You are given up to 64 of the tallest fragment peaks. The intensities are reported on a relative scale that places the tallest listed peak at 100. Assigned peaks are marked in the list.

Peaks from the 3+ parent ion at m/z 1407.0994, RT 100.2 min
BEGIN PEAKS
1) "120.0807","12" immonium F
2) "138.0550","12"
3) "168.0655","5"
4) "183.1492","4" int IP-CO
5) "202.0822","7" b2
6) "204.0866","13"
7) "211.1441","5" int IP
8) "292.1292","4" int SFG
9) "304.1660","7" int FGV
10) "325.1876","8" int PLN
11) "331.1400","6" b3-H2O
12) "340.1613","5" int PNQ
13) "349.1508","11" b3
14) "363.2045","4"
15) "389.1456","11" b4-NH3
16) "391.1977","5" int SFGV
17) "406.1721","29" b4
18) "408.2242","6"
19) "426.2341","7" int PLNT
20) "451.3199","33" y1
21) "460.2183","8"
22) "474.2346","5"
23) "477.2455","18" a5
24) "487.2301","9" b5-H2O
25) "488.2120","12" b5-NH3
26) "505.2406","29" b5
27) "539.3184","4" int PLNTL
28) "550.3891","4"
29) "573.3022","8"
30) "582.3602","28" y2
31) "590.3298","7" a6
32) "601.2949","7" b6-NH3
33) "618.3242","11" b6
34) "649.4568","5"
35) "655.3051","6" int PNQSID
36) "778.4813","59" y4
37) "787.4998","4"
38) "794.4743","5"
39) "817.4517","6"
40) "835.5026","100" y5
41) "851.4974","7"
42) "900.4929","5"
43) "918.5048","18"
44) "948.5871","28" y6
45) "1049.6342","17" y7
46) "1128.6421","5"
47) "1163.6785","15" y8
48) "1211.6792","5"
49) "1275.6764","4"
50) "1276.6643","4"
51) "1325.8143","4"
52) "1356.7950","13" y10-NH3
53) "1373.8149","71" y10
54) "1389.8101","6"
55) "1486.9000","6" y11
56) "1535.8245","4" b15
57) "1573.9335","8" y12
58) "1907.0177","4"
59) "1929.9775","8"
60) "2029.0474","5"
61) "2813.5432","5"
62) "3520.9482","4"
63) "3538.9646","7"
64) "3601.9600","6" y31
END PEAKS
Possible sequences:
1. NSFGVIPSTPLAIHTPLM[Oxidation]PNQSIDVSLPLNTLGPVMK[TMTpro]	moderate, 75%
2. NSFGVIPSTPLAIHTP[Oxidation]LMPNQSIDVSLPLNTLGPVMK[TMTpro]	very weak, 5%
3. NSFGVIPSTPLAIHTPLMP[Oxidation]NQSIDVSLPLNTLGPVMK[TMTpro]	very weak, 5%

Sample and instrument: Sample origin: Rattus norvegicus. Conditions of this sample: material: hippocampus; time: young adult (8 weeks old at start); tmt mix: ethanol gavage and water gavage rats; fraction: 13. Proteins were cut into peptides with trypsin. These spectra were measured on Q Exactive HF.